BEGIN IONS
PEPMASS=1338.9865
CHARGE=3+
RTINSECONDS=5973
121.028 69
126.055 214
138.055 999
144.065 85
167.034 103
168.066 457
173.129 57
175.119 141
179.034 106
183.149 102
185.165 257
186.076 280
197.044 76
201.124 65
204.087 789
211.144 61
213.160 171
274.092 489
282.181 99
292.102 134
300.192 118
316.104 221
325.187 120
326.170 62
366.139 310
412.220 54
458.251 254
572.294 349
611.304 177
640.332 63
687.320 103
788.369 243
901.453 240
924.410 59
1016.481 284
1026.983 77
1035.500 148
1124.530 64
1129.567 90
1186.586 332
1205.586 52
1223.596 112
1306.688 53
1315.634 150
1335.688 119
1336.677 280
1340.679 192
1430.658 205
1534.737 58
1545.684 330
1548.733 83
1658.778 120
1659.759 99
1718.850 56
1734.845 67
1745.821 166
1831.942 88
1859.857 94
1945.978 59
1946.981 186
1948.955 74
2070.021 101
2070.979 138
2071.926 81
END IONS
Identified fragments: y4+ at 572.294 | y10+ at 1186.586 | y13+ at 1545.684 | y8+ at 1016.481 | a2+ at 185.165 | y3+ at 458.251 | y6+ at 788.369 | y7+ at 901.453 | y12+ at 1430.658 | int(PDGLLD) at 611.304 | b2+ at 213.160 | y11+ at 1315.634 | y18++ at 1035.500 | y1+ at 175.119 | y14+ at 1658.778 | int(PLN) at 325.187 | b12+ at 1335.688 | b3+ at 300.192 | y5+ at 687.320 | b3-H2O+ at 282.181 | y16+ at 1859.857 | y9+ at 1129.567 | y18-NH3++ at 1026.983 | int(PLNSLD) at 640.332 | int(IPD) at 326.170 | b18+ at 1945.978 | int(PLNS) at 412.220 | b11-NH3+ at 1205.586
Shortlist:
1) VLSLDDNQLSHIPDGLLDPLNSLDDEGLDLTDNPWR (prob. 99%)
Calculated mass: 4013.9494 Da | Cleavages seen: 18 of 35 | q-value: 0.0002 | Source protein: LRRCT domain-containing protein (LOC127367924, A0A8C4H426) | Residues: 247-282 | Observed mass: 4013.938 Da

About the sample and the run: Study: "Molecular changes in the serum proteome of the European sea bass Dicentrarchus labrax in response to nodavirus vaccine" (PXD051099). The sample under study is from Dicentrarchus labrax. The protease used was trypsin. Mass spectrometer: Orbitrap Exploris 480.